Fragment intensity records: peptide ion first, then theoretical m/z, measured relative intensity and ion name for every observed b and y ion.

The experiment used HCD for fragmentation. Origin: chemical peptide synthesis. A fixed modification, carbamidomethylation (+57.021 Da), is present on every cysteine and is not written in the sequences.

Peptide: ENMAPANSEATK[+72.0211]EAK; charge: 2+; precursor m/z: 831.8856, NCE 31
147.113/1737 y1
218.150/1215 y2
244.093/8184 b2
347.193/229 y3
375.133/4944 b3
446.170/978 b4
547.309/2095 y4
609.304/2563 y11 2+
644.823/206 y12 2+
648.356/1062 y5
719.393/1036 y6
767.364/773 y14 2+
815.335/6611 b8
848.436/416 y7
935.468/988 y8
1015.415/310 b10
1049.511/1927 y9
1116.463/34 b11
1120.548/620 y10
1217.601/10000 y11
1288.638/756 y12
1316.579/96 b12
1419.678/114 y13

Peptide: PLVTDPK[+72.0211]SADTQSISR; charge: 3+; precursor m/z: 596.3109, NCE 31
175.119/8398 y1
211.144/3860 b2
262.151/3044 y2
310.213/4529 b3
346.190/350 y6 2+
375.235/1754 y3
411.260/1416 b4
439.222/1797 y8 2+
455.748/751 b8 2+
462.267/3777 y4
482.738/307 y9 2+
526.287/10000 b5
590.326/2966 y5
631.323/2041 y11 2+
691.373/5776 y6
706.849/451 b13 2+
763.391/100 b14 2+
806.400/3806 y7
823.456/1214 b7
845.436/1063 y15 2+
877.437/2690 y8
910.488/443 b8
964.469/6826 y9
1096.552/324 b10
1164.585/417 y10

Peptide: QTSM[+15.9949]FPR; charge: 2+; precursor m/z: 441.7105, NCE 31
175.119/3796 y1
230.114/1091 b2
272.172/10000 y2
283.641/643 y4 2+
317.146/97 b3
327.157/1161 y5 2+
377.681/85 y6 2+
419.240/8770 y3
566.276/1826 y4
653.308/5469 y5
708.302/125 b6
754.355/1775 y6

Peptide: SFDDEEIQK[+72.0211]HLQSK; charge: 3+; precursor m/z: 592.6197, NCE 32
147.113/9907 y1
234.145/7041 y2
235.108/10000 b2
350.135/1389 b3
362.203/4827 y3
406.735/668 y6 2+
470.764/1813 y7 2+
475.287/1750 y4
527.306/1396 y8 2+
591.828/7583 y9 2+
612.346/6689 y5
656.349/2438 y10 2+
713.862/2007 y11 2+
723.247/402 b6
812.462/9150 y6
815.373/631 b13 2+
940.521/4778 y7
1053.605/3638 y8
1182.648/2311 y9

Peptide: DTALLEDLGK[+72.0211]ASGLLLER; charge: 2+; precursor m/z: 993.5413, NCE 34
175.119/3135 y1
217.082/839 b2
288.119/6177 b3
304.162/1292 y2
401.203/4214 b4
417.246/1532 y3
514.287/1573 b5
530.330/1484 y4
643.330/478 b6
643.414/562 y5
700.435/1777 y6
758.357/490 b7
787.467/4238 y7
858.504/6099 y8
871.441/233 b8
928.462/131 b9
1058.620/2471 y9
1115.642/10000 y10
1228.726/4131 y11
1343.753/4250 y12
1472.796/5107 y13
1585.880/2401 y14
1698.964/285 y15

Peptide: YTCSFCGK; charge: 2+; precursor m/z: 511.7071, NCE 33
147.113/558 y1
204.134/1783 y2
256.120/47 y4 2+
265.118/1718 b2
299.636/30 y5 2+
364.165/5708 y3
379.652/934 y6 2+
425.149/89 b3
430.175/478 y7 2+
511.233/3213 y4
598.265/6279 y5
659.249/17 b5
758.296/10000 y6
859.344/5649 y7

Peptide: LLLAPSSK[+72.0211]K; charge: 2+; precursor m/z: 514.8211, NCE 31
147.113/2754 y1
227.175/9165 b2
309.676/3838 y5 2+
340.259/2507 b3
347.229/1575 y2
401.737/259 y7 2+
411.297/398 b4
434.261/630 y3
458.279/147 y8 2+
521.293/629 y4
618.346/10000 y5
682.413/73 b7
689.383/4351 y6
802.467/7441 y7
882.529/36 b8
915.551/995 y8

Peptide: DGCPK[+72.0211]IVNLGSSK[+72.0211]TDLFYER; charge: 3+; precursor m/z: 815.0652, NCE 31
173.056/842 b2
175.119/3774 y1
304.162/2639 y2
467.225/3743 y3
572.288/923 y8 2+
614.293/4233 y4
615.804/424 y9 2+
630.255/539 b5
727.377/5347 y5
743.339/380 b6
842.404/6982 y6
943.452/10000 y7
1056.055/398 y17 2+
1126.556/1004 b10
1143.568/2338 y8
1164.581/911 y19 2+
1230.600/2925 y9
1317.632/1401 y10
1374.654/3049 y11
1487.738/627 y12
1813.933/225 y15

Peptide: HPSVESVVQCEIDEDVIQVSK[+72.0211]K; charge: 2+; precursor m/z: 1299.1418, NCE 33
235.119/10000 b2
347.229/3049 y2
434.261/4480 y3
533.329/1941 y4
661.388/1852 y5
736.362/1048 b7
835.431/1422 b8
873.540/1250 y7

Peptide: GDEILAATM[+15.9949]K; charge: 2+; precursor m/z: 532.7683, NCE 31
147.113/6406 y1
173.056/10000 b2
294.148/1996 y2
302.098/7031 b3
382.223/142 y7 2+
395.196/2416 y3
415.182/707 b4
466.233/1700 y4
528.266/284 b5
537.270/4072 y5
599.304/664 b6
650.354/9429 y6
763.438/992 y7
892.481/769 y8